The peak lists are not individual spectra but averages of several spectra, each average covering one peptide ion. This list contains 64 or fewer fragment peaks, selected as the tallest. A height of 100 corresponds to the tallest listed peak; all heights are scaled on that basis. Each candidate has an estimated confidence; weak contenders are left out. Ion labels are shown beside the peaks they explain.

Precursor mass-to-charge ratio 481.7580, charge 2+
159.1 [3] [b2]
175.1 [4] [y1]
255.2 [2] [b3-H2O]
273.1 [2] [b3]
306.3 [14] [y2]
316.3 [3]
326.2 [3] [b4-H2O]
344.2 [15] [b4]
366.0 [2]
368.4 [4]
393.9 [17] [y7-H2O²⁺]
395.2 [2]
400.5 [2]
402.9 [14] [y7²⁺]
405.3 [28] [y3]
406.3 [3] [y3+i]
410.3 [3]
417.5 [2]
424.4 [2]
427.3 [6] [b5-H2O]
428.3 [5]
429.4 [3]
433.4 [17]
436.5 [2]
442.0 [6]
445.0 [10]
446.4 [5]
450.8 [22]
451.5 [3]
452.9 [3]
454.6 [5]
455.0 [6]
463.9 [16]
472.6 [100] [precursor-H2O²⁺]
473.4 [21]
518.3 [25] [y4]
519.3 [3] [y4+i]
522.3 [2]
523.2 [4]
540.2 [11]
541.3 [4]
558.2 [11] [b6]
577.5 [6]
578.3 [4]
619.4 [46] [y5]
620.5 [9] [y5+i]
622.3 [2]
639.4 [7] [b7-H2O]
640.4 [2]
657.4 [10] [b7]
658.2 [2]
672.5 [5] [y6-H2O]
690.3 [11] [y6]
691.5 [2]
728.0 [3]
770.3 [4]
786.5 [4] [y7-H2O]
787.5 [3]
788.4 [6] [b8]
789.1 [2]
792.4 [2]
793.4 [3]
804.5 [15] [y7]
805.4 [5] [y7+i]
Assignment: GTNATLVMR
Confidence: 99%
Mods: none
Chemical formula: C39H71N13O13S
Backbone bonds with an ion: 7 of 8

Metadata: Source species: Escherichia coli. For these spectra the fragmentation method was CID. MS2 resolution: low (0.5 m/z tolerance).